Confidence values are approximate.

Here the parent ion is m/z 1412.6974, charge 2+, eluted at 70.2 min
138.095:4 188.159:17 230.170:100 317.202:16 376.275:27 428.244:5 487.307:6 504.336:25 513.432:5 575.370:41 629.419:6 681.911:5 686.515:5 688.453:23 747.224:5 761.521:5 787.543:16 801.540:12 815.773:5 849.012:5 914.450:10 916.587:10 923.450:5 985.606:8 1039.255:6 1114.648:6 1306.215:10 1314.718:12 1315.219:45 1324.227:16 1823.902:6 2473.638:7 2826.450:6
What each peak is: 230.170 [cleaved tag], 317.202 [b1], 376.275 [y1], 487.307 [y2-NH3], 504.336 [y2], 575.370 [y3], 688.453 [y4], 787.543 [b3], 801.540 [y5], 916.587 [b4], 985.606 [b5-H3PO4], 1114.648 [b6-H3PO4]
Candidate peptides:
1) [+229.1629]-SLK[+229.1629]ES[+79.9663]EQES[+79.9663]EEEILAQK[+229.1629], 0.99
Calculated mass: 2823.3801 Da; Error: +0.1 ppm; Explained intensity: 60%; Cleavages seen: 8 of 16; Protein match: HIRA-interacting protein 3 (HIRIP3, Q9BW71); Precursor neutral mass: 2823.380 Da; Stretches of unproven order: L2-K3, S5-E12

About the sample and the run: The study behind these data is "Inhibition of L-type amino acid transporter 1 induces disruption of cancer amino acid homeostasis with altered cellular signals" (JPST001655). The sample material stems from Homo sapiens. The digesting enzyme was trypsin. Acquisition instrument: Q Exactive.